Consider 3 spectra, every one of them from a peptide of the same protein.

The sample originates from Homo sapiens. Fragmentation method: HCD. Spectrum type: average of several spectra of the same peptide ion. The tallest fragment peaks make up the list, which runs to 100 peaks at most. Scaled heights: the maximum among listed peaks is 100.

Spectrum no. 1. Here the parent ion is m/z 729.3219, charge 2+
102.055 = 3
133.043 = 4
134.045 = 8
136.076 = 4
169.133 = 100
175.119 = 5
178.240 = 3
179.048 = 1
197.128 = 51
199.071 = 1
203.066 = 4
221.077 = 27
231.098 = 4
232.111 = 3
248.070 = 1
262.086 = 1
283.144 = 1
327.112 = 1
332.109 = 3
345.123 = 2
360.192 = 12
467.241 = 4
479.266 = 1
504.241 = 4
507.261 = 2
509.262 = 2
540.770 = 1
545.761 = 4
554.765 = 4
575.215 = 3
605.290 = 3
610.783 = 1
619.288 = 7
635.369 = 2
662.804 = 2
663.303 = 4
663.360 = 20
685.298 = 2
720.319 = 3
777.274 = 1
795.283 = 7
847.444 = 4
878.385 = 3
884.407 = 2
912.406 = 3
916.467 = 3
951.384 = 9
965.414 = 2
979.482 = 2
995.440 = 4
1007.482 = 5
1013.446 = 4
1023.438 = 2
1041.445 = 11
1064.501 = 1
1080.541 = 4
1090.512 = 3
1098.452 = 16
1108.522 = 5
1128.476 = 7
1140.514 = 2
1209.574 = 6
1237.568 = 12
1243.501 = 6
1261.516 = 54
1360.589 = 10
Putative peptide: PVYFRPSC[Carbamidomethyl]TESD (confidence 99%)
Fragment annotation:
| m/z | ion |
|---|---|
| 169.133 | a2 |
| 1261.516 | y10 |
| 197.128 | b2 |
| 221.077 | y2 |
| 663.360 | b5 |
| 1098.452 | y9 |
| 360.192 | b3 |
| 1237.568 | b10 |
| 1360.589 | y11 |
| 951.384 | y8 |
| 134.045 | y1 |
| 619.288 | b10(2+) |
| 795.283 | y7 |
| 1243.501 | y10-H2O |
| 1209.574 | a10 |
| 1108.522 | b9 |
| 1007.482 | b8 |
| 133.043 | immonium C(cam) |
| 136.076 | immonium Y |
| 545.761 | b9-H2O(2+) |
| 554.765 | b9(2+) |
| 231.098 | int TE |
| 203.066 | y2-H2O |
| 504.241 | b8(2+) |
| 1080.541 | a9 |
| 847.444 | b7 |
| 467.241 | int YFR |
| 332.109 | y3-H2O |
| 575.215 | int PSC[Carbamidomethyl]TE |
| 1090.512 | b9-H2O |
| 102.055 | immonium E |
| 720.319 | prec-H2O(2+) |
| 979.482 | a8 |
| 635.369 | a5 |
| 662.804 | b11(2+) |
| 345.123 | int PSC[Carbamidomethyl] |
| 507.261 | b4 |
| 777.274 | y7-H2O |
| 262.086 | int C[Carbamidomethyl]T |
| 327.112 | int PSC[Carbamidomethyl]-H2O |
| 248.070 | int SC[Carbamidomethyl] |
| 479.266 | a4 |

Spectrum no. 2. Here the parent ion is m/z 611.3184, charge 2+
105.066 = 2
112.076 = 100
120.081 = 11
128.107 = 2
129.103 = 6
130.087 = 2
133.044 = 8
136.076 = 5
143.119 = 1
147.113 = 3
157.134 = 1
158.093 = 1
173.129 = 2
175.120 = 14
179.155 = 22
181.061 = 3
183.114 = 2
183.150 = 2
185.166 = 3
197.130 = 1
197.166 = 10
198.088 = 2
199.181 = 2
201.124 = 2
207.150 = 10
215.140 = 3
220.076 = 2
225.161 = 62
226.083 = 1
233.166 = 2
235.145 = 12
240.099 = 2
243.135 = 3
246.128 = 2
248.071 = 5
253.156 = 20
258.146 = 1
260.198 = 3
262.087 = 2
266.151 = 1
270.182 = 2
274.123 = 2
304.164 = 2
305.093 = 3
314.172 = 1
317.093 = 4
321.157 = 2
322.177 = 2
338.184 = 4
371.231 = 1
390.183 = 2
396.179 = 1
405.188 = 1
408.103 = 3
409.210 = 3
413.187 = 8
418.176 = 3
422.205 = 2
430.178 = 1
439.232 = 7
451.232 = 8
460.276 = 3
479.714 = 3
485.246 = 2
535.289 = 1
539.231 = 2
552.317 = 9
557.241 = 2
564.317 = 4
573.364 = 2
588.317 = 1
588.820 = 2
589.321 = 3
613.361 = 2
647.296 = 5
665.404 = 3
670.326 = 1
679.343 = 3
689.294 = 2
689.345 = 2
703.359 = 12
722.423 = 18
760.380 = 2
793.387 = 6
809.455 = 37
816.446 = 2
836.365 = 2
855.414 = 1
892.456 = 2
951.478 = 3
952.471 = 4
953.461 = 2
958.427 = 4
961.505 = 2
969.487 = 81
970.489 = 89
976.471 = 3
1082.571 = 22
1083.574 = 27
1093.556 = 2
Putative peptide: [Acetyl]-PIC[Carbamidomethyl]SGLLTYR (confidence 99%)
Fragment annotation:
| m/z | ion |
|---|---|
| 112.076 | a1 |
| 970.489 | y8 isotope |
| 969.487 | y8 |
| 225.161 | a2 |
| 809.455 | y7 |
| 1083.574 | y9 isotope |
| 1082.571 | y9 |
| 253.156 | b2 |
| 722.423 | y6 |
| 175.120 | y1 |
| 235.145 | b2-H2O |
| 552.317 | y4 |
| 413.187 | b3 |
| 133.044 | immonium C(cam) |
| 439.232 | y3 |
| 248.071 | int C[Carbamidomethyl]S |
| 136.076 | immonium Y |
| 338.184 | y2 |
| 665.404 | y5 |
| 418.176 | int IC[Carbamidomethyl]SG |
| 951.478 | y8-H2O |
| 215.140 | int LT |
| 305.093 | int C[Carbamidomethyl]SG |
| 246.128 | int IC[Carbamidomethyl]-CO |
| 557.241 | b5 |
| 321.157 | y2-NH3 |
| 422.205 | y3-NH3 |
| 220.076 | int C[Carbamidomethyl]S-CO |
| 539.231 | b5-H2O |
| 274.123 | int IC[Carbamidomethyl] |
| 485.246 | y8(2+) |
| 371.231 | int SGLL |
| 197.130 | int LT-H2O |
| 258.146 | int SGL |
| 535.289 | y4-NH3 |
| 158.093 | y1-NH3 |
| 670.326 | b6 |

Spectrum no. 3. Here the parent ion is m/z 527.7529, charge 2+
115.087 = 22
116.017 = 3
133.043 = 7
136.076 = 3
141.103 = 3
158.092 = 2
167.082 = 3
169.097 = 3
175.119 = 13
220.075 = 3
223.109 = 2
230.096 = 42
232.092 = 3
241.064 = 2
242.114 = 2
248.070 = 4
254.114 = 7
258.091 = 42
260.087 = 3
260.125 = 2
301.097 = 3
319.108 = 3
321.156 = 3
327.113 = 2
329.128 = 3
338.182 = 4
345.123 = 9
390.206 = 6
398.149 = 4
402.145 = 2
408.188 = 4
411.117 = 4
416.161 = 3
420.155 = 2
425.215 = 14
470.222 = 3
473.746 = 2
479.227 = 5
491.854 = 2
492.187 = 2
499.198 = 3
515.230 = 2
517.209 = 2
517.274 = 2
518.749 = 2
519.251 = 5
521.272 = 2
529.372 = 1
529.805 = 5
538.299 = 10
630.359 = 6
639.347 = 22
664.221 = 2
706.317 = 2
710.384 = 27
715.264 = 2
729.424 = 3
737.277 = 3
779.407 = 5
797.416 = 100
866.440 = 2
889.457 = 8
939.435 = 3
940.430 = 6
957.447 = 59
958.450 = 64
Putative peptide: PC[Carbamidomethyl]SATISYR (confidence 99%)
Fragment annotation:
| m/z | ion |
|---|---|
| 797.416 | y7 |
| 958.450 | y8 isotope |
| 957.447 | y8 |
| 230.096 | a2 |
| 258.091 | b2 |
| 710.384 | y6 |
| 639.347 | y5 |
| 425.215 | y3 |
| 175.119 | y1 |
| 538.299 | y4 |
| 345.123 | b3 |
| 133.043 | immonium C(cam) |
| 390.206 | y7-H2O(2+) |
| 479.227 | y8(2+) |
| 779.407 | y7-H2O |
| 338.182 | y2 |
| 248.070 | int C[Carbamidomethyl]S |
| 408.188 | y3-NH3 |
| 398.149 | b4-H2O |
| 416.161 | b4 |
| 939.435 | y8-H2O |
| 321.156 | y2-NH3 |
| 220.075 | int C[Carbamidomethyl]S-CO |
| 470.222 | y8-H2O(2+) |
| 319.108 | int C[Carbamidomethyl]SA |
| 499.198 | b5-H2O |
| 136.076 | immonium Y |
| 301.097 | int C[Carbamidomethyl]SA-H2O |
| 518.749 | prec-H2O(2+) |
| 327.113 | b3-H2O |
| 158.092 | y1-NH3 |
| 517.209 | b5 |
| 420.155 | int C[Carbamidomethyl]SAT |
| 260.125 | int SAT |
| 521.272 | y4-NH3 |
| 242.114 | int SAT-H2O |

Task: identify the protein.
Keratin-associated protein 16-1 (KRTAP16-1, A8MUX0).

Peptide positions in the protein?
PCSATISYR (386-394), PICSGLLTYR (403-412), PVYFRPSCTESD (446-457).

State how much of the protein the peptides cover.
Sequence coverage: 31/517 residues, 6%.